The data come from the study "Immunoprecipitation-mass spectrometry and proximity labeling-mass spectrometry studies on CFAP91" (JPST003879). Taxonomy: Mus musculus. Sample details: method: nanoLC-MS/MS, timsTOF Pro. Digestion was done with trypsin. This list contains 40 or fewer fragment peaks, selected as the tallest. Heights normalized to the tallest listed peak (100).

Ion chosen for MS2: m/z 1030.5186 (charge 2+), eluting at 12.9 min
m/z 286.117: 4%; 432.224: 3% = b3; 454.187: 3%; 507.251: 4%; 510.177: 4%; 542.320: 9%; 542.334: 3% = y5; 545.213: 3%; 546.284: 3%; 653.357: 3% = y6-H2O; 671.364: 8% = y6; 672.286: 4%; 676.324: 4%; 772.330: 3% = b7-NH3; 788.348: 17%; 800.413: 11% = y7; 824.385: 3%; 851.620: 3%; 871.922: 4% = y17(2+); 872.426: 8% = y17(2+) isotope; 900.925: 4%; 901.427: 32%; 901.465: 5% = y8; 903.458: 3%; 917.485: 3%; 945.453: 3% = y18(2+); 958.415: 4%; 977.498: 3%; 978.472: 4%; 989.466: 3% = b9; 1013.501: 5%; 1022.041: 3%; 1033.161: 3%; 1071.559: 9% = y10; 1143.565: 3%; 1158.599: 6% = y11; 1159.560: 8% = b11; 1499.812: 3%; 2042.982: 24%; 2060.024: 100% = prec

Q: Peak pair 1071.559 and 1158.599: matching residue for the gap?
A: Delta = 87.040; match: serine (S) (residue mass 87.032).

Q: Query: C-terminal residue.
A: K = lysine.

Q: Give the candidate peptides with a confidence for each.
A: (cam)-IFNNGADLSGITEENAPLK
Probability: 85%
Runners-up: another sequence or form - 15%

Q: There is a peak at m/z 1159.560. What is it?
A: m/z 1159.560 is assigned as b11, that is, the first 11 residues (IFNNGADLSGI), charge 1+.

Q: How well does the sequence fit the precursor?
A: Calculated m/z 1030.5184 implies an error of +0.2 ppm.

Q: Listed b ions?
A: b3, b9 and b11.